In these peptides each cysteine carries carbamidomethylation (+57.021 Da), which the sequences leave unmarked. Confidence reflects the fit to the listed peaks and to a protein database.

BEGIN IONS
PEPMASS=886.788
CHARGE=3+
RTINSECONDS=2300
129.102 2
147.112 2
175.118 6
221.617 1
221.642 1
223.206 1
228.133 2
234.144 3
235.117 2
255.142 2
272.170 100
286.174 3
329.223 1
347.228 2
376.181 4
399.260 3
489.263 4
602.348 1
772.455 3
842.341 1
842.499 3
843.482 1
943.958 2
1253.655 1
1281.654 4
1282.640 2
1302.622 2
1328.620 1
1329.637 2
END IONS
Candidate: GTRPGSVAIQEGQPHQQDPSLQLSK
P(correct): 0.60
Also possible: other (confidence 0.40)
Measured neutral mass: 2657.342 Da
Assignments:
| m/z | ion |
|---|---|
| 129.10 | y1-H2O |
| 147.11 | y1 |
| 234.14 | y2 |
| 286.17 | y5-NH3++ |
| 347.23 | y3 |
| 772.46 | y7 |
| 943.96 | b18++ |
| 1253.66 | a13 |
| 1281.65 | b13 |

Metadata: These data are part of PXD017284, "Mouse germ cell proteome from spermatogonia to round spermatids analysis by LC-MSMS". In terms of species, the sample is from Mus musculus. Sample details: material: male germ cells; fraction: fraction 2. Protein cleavage by trypsin. For these measurements the instrument was Q Exactive HF and fragmentation was done by HCD.